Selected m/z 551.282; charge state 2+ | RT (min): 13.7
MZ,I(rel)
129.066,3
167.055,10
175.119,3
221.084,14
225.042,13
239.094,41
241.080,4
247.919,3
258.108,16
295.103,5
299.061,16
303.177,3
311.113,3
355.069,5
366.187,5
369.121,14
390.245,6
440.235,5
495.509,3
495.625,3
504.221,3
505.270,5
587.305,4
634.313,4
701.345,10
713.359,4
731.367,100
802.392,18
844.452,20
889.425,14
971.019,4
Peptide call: EQLPEDSKR, probability 99%
Modifications: none
Calculated mass: 1100.5462 Da
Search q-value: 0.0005
Species: Spironucleus salmonicida
Measured neutral mass: 1100.549 Da
Order not fixed by the main ion series: E1-Q2, S7-K8
Labelled peaks:
- y6, 731.367
- y7, 844.452
- b2, 258.108
- y3, 390.245
- y4, 505.270
- y6++, 366.187
- y5, 634.313
- b2-NH3, 241.080
- y6-H2O, 713.359
- y1, 175.119

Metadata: Species of origin: Spironucleus salmonicida. The sample: extract: native anti-HA co-immunoprecipitation eluate. The protein sample was treated with trypsin for digestion. Source instrument: Orbitrap Fusion Lumos.